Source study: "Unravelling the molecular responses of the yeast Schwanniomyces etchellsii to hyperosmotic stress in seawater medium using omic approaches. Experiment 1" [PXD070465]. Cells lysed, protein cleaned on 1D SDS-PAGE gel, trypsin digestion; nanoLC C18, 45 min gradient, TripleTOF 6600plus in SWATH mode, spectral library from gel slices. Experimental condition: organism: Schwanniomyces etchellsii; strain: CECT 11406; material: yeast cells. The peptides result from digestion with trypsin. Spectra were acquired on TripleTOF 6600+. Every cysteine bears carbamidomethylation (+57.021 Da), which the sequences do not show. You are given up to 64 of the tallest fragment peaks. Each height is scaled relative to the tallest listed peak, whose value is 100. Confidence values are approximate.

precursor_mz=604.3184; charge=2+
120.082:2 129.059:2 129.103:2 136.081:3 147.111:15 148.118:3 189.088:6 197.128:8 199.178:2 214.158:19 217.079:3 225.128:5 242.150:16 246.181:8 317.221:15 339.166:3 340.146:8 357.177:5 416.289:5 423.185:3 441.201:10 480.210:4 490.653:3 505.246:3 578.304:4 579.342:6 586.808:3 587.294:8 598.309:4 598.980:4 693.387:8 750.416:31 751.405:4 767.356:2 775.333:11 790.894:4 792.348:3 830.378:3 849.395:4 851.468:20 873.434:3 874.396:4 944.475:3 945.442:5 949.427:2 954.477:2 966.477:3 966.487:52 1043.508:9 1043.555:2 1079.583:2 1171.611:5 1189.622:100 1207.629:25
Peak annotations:
- y1, 147.111
- y2, 246.181
- y3, 317.221
- y4, 416.289
- y5, 579.342
- y6, 693.387
- y7, 750.416
- y8, 851.468
- y9, 966.487
- y10, 1079.583
- b2, 242.150
- b3, 357.177
- b7, 792.348
- y1-H2O, 129.103
- b2-NH3, 225.128
- b3-H2O, 339.166
- b3-NH3, 340.146
- b4-NH3, 441.201
- b7-NH3, 775.333
- b8-NH3, 874.396
- b9-NH3, 945.442
- b10-H2O, 1043.508
- a2, 214.158
- precursor, 1207.629
Best match: QLDTGNYVAVK - 99%
Modifications: none
Molecular formula: C53H86N14O18
Calculated monoisotopic mass: 1206.6245 Da
Backbone bonds with an ion: 10 of 10
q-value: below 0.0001
Precursor neutral mass: 1206.622 Da
Order not shown by the fragments: none